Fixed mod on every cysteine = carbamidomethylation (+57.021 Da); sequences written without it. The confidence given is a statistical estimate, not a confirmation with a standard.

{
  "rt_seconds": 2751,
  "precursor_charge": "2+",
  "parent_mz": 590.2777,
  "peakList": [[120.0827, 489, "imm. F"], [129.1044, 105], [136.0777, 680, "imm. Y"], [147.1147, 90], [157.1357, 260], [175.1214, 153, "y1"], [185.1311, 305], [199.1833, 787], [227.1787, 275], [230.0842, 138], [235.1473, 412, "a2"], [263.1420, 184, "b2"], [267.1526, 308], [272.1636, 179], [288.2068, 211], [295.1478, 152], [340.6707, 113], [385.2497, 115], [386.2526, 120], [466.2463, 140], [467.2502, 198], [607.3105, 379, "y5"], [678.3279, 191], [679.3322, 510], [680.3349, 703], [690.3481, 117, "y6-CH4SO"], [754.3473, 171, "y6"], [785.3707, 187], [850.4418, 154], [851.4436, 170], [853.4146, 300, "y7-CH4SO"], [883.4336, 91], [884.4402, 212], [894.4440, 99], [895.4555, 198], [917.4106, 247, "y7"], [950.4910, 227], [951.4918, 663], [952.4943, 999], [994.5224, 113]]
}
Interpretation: VYYM[+15.9949]GPMFR
Conf.: confident
Precursor error: +13.2 ppm
Cleavages seen: 4 of 8
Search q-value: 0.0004
Observed mass: 1178.541 Da
Stretches of unproven order: V1-Y2, G5-F8

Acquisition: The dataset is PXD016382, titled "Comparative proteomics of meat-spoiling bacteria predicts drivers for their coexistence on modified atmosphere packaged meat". Conditions of this sample: material: bacterial cells; medium: meat simulation medium; time: exponential growth phase. enzyme=trypsin. The instrument in this experiment was Q Exactive HF-X; ions were fragmented by HCD.